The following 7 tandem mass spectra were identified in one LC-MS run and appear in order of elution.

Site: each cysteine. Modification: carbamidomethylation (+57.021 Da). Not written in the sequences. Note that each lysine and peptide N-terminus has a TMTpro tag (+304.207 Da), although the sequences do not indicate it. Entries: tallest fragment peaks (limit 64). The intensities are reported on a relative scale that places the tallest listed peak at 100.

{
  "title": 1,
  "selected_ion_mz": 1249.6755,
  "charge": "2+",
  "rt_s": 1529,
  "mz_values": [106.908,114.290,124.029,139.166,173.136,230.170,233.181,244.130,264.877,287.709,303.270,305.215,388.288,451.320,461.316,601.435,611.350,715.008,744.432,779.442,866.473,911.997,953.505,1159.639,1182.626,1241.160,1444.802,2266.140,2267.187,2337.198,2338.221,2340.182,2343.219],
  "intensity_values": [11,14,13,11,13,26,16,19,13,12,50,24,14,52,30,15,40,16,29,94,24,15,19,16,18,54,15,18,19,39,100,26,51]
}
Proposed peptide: RGPEVTSQGVQTSSPACK picked at isotope +1, probability 0.99
Elemental formula: C92[13C]14H179N27[15N]4O35S | Observed mass: 2497.336 Da (M+1 peak)
Marked peaks: tag ion (305.215), y_1 (451.320), b_1 (461.316), y_2 (611.350), b_4 (744.432), y_4 (779.442), y_5 (866.473), y_6 (953.505), b_8 (1159.639)

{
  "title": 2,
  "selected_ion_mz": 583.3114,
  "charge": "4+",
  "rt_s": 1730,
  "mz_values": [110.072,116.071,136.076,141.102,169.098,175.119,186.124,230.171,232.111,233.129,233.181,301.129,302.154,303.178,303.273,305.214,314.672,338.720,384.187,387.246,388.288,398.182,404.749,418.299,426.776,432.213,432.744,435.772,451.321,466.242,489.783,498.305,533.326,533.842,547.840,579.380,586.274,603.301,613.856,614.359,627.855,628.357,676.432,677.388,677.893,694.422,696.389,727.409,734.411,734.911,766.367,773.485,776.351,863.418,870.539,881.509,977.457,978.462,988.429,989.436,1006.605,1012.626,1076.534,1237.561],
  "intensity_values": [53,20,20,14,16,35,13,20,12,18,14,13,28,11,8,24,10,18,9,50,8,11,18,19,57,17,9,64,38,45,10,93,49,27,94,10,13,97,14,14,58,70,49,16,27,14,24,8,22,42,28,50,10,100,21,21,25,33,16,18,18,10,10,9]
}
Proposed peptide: KDE(+14.02)VCVNPYHYQR, probability 0.90
Elemental formula: C91[13C]14H162N24[15N]4O29S | Observed mass: 2329.216 Da
Marked peaks: immonium H (110.072), immonium Y (136.076), y_1 (175.119), YH internal (301.129), y_4^2+ (302.154), y_2 (303.178), tag ion (305.214), PYH internal (398.182), b_2^2+ (426.776), y_6^2+ (432.213), y_3 (466.242), b_3^2+ (498.305), b_4^2+ (547.840), y_4-NH3 (586.274), y_4 (603.301), b_5^2+ (627.855), b_5^2+ 13C (628.357), b_6^2+ (677.388), b_7^2+ (734.411), y_5 (766.367), y_6 (863.418), y_7 (977.457), y_8 (1076.534)

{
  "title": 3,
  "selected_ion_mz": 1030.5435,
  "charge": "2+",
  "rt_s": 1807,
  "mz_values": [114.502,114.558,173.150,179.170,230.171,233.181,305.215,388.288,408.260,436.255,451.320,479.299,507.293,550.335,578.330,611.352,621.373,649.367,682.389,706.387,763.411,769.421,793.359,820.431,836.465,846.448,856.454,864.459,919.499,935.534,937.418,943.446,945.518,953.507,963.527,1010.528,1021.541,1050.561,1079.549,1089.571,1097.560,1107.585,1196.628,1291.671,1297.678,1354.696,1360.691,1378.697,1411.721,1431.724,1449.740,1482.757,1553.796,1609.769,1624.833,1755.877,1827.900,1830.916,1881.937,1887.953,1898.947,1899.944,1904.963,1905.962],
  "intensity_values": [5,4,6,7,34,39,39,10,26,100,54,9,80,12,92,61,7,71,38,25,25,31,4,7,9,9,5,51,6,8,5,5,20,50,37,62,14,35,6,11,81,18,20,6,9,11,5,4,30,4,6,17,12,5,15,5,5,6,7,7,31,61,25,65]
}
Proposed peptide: MAAAGGTVSGPSSACK, probability 0.99
Elemental formula: C73[13C]14H148N20[15N]4O28S2 | Observed mass: 2059.072 Da
Marked peaks: tag ion (305.215), a_1 (408.260), b_1 (436.255), y_1 (451.320), a_2 (479.299), b_2 (507.293), a_3 (550.335), b_3 (578.330), y_2 (611.352), a_4 (621.373), b_4 (649.367), y_3 (682.389), b_5 (706.387), b_6 (763.411), y_4 (769.421), a_7 (836.465), b_7-H2O (846.448), y_5 (856.454), b_7 (864.459), a_8 (935.534), b_8-H2O (945.518), y_6 (953.507), b_8 (963.527), y_7 (1010.528), precursor-H2O^2+ (1021.541), b_9 (1050.561), y_8-H2O (1079.549), b_10-H2O (1089.571), y_8 (1097.560), b_10 (1107.585), y_9 (1196.628), b_12 (1291.671), y_10 (1297.678), y_11 (1354.696), b_13-H2O (1360.691), b_13 (1378.697), y_12 (1411.721), b_14-H2O (1431.724), b_14 (1449.740), y_13 (1482.757), y_14 (1553.796), b_15 (1609.769), y_15 (1624.833)

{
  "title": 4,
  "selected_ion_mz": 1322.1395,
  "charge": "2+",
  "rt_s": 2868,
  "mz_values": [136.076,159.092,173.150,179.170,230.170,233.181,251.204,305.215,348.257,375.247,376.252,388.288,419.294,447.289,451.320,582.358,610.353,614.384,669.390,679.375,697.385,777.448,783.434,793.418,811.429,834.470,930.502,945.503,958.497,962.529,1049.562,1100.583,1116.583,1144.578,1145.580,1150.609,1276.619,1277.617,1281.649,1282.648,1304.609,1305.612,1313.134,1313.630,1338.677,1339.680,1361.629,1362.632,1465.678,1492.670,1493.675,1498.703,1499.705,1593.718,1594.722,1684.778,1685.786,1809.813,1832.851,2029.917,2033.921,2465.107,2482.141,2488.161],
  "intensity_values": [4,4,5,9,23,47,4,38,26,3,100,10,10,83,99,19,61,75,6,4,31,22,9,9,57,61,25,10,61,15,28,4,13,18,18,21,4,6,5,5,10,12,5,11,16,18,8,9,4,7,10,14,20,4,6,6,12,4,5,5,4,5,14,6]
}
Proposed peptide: AAYSNFWCGMTSQGYYK picked at isotope +1, probability 0.99
Elemental formula: C108[13C]14H174N24[15N]4O33S2 | Observed mass: 2642.264 Da (M+1 peak)
Marked peaks: immonium Y (136.076), immonium W (159.092), tag ion (305.215), a_1 (348.257), b_1 (376.252), a_2 (419.294), b_2 (447.289), y_1 (451.320), a_3 (582.358), b_3 (610.353), y_2 (614.384), a_4 (669.390), b_4-H2O (679.375), b_4 (697.385), y_3 (777.448), a_5 (783.434), b_5-H2O (793.418), b_5 (811.429), y_4 (834.470), a_6 (930.502), y_5-NH3 (945.503), b_6 (958.497), y_5 (962.529), y_6 (1049.562), a_7 (1116.583), b_7 (1144.578), b_7 13C (1145.580), y_7 (1150.609), a_8 (1276.619), a_8 13C (1277.617), y_8 (1281.649), y_8 13C (1282.648), b_8 (1304.609), b_8 13C (1305.612), precursor-NH3^2+ (1313.134), precursor-NH3^2+ 13C (1313.630), y_9 (1338.677), y_9 13C (1339.680), b_9 (1361.629), b_9 13C (1362.632), b_10 (1492.670), b_10 13C (1493.675), y_10 (1498.703), y_10 13C (1499.705), b_11 (1593.718), b_11 13C (1594.722), y_11 (1684.778), y_11 13C (1685.786)

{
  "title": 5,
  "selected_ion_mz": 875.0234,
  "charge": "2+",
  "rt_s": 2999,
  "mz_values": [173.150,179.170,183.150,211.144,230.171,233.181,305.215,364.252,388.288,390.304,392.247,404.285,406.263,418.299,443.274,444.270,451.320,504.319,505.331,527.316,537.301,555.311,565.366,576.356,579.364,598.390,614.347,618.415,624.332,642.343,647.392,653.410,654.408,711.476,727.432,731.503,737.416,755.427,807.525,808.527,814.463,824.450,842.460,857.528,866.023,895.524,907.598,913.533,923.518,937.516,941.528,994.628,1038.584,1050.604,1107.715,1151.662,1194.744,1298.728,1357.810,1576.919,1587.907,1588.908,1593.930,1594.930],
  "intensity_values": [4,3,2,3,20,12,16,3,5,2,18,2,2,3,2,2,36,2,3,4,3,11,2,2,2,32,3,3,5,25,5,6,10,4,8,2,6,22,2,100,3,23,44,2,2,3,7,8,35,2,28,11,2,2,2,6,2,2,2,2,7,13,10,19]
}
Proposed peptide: SYSISVPIFK, probability 0.99
Elemental formula: C71[13C]14H135N13[15N]4O21 | Observed mass: 1748.032 Da
Marked peaks: PI-CO internal (183.150), PI internal (211.144), tag ion (305.215), a_1 (364.252), b_1 (392.247), y_1 (451.320), a_2 (527.316), b_2-H2O (537.301), b_2 (555.311), y_2 (598.390), a_3 (614.347), b_3-H2O (624.332), b_3 (642.343), y_3 (711.476), a_4 (727.432), b_4-H2O (737.416), b_4 (755.427), y_4 (808.527), a_5 (814.463), b_5-H2O (824.450), b_5 (842.460), precursor-H2O^2+ (866.023), y_5 (907.598), a_6 (913.533), b_6-H2O (923.518), b_6 (941.528), y_6 (994.628), b_7 (1038.584), y_7 (1107.715), b_8 (1151.662), y_8 (1194.744), b_9 (1298.728), y_9 (1357.810)

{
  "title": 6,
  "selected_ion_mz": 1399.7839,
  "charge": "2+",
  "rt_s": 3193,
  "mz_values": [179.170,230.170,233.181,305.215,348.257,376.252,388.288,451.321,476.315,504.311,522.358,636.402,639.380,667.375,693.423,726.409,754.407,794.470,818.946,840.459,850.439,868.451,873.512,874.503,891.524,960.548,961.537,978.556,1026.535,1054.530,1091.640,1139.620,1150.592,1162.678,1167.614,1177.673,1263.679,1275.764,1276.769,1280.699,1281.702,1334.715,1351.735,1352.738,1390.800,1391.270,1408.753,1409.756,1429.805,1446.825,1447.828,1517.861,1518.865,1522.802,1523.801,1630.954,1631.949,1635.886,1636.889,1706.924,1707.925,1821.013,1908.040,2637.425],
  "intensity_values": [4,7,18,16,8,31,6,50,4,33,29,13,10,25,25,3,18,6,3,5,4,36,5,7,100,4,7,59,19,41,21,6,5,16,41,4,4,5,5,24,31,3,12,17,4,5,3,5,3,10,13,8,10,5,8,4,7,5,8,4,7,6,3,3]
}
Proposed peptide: AQYSNWLLAGNLALSPTGNAK picked at isotope +1, probability 0.99
Elemental formula: C114[13C]14H203N29[15N]4O36 | Observed mass: 2797.553 Da (M+1 peak)
Marked peaks: tag ion (305.215), a_1 (348.257), b_1 (376.252), y_1 (451.321), a_2 (476.315), b_2 (504.311), y_2 (522.358), y_3 (636.402), a_3 (639.380), b_3 (667.375), y_4 (693.423), a_4 (726.409), b_4 (754.407), y_5 (794.470), a_5 (840.459), b_5-H2O (850.439), b_5 (868.451), y_6-H2O (873.512), y_6-NH3 (874.503), y_6 (891.524), y_7-H2O (960.548), y_7-NH3 (961.537), y_7 (978.556), a_6 (1026.535), b_6 (1054.530), y_8 (1091.640), a_7 (1139.620), b_7-NH3 (1150.592), y_9 (1162.678), b_7 (1167.614), b_8-NH3 (1263.679), y_10 (1275.764), y_10 13C (1276.769), b_8 (1280.699), b_8 13C (1281.702), b_9-NH3 (1334.715), b_9 (1351.735), b_9 13C (1352.738), b_10 (1408.753), b_10 13C (1409.756), y_12-NH3 (1429.805), y_12 (1446.825), y_12 13C (1447.828), y_13 (1517.861), y_13 13C (1518.865), b_11 (1522.802), b_11 13C (1523.801), y_14 (1630.954), y_14 13C (1631.949), b_12 (1635.886), b_12 13C (1636.889), b_13 (1706.924), b_13 13C (1707.925)

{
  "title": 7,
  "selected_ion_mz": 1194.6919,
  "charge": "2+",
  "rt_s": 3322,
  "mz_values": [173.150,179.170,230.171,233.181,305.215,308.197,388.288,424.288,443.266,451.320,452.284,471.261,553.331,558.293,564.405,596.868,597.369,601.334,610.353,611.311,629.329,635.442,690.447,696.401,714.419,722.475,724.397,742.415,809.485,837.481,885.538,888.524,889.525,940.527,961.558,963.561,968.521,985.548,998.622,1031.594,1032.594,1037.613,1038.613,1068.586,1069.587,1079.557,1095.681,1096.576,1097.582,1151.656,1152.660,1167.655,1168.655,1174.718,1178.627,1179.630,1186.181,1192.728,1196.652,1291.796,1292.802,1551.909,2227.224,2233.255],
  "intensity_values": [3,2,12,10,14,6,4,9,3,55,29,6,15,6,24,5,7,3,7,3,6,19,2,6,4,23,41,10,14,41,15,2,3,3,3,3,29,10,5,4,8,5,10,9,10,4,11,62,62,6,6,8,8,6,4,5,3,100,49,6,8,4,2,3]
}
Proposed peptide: FTGNIMQVPPLYSALK picked at isotope +1, probability 0.95
Elemental formula: C99[13C]14H181N21[15N]4O28S | Observed mass: 2387.369 Da (M+1 peak)
Marked peaks: tag ion (305.215), PPL internal (308.197), a_1 (424.288), y_1 (451.320), b_1 (452.284), PPLY internal (471.261), b_2 (553.331), PPLYS internal (558.293), y_2 (564.405), y_8^2+ (596.868), y_8^2+ 13C (597.369), b_3 (610.353), PPLYSA internal (629.329), y_3 (635.442), a_4 (696.401), y_4 (722.475), b_4 (724.397), a_5 (809.485), b_5 (837.481), y_5 (885.538), a_6 (940.527), b_6 (968.521), y_6 (998.622), a_7 (1068.586), a_7 13C (1069.587), b_7-NH3 (1079.557), y_7 (1095.681), b_7 (1096.576), b_7 13C (1097.582), y_8-H2O (1174.718), b_8-NH3 (1178.627), b_8-NH3 13C (1179.630), y_8 (1192.728), y_9 (1291.796), y_9 13C (1292.802)

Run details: Sample source (organism): Homo sapiens. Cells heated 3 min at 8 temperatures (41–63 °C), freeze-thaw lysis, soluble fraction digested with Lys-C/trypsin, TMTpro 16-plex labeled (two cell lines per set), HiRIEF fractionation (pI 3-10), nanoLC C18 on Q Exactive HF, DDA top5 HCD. Sample details: material: cells; health: childhood B cell precursor acute lymphoblastic leukemia; extract: soluble protein after heat treatment; fraction: 56. The protein sample was treated with trypsin for digestion. MS/MS on Q Exactive HF, fragmentation by HCD.